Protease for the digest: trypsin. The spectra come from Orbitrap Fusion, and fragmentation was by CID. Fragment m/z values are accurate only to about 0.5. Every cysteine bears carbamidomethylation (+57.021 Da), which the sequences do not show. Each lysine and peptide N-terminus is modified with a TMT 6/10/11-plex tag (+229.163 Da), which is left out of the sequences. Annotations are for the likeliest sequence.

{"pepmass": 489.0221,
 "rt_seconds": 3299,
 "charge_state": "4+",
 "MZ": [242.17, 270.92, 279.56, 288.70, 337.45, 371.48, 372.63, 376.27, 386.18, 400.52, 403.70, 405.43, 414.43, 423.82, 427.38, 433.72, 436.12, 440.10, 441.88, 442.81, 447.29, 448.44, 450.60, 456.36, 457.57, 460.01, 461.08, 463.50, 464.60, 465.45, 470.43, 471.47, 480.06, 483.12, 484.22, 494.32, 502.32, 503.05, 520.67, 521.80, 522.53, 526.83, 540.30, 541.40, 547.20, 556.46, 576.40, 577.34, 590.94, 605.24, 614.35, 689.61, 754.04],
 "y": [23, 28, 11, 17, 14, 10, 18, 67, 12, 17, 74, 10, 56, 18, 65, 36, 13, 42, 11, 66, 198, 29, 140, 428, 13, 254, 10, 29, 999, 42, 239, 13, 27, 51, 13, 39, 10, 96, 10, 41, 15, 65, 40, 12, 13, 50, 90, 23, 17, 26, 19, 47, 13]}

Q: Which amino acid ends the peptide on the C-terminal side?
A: The residue is lysine (K).

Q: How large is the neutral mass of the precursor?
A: 1952.059 Da, calculated as (m/z − 1.00728) × 4.

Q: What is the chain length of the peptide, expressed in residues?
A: 12 residues long.

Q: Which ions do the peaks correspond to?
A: y1 (376.27), y2 (447.29), y3 (576.40), y6^2 (456.36), b2 (414.43), b6^2 (521.80), b9^2 (689.61), b7-98^2 (556.46), precursor-98^4 (464.60), y2 M+1 (448.44), y3 M+1 (577.34)

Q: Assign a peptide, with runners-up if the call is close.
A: SPAEAKS[Phospho]PAEAK
Assignment confidence: 95%

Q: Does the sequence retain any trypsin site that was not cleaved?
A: The chain stayed uncut after K6, which makes 1.

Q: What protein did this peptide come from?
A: Neurofilament heavy polypeptide (Nefh, P19246), residues 601 to 612.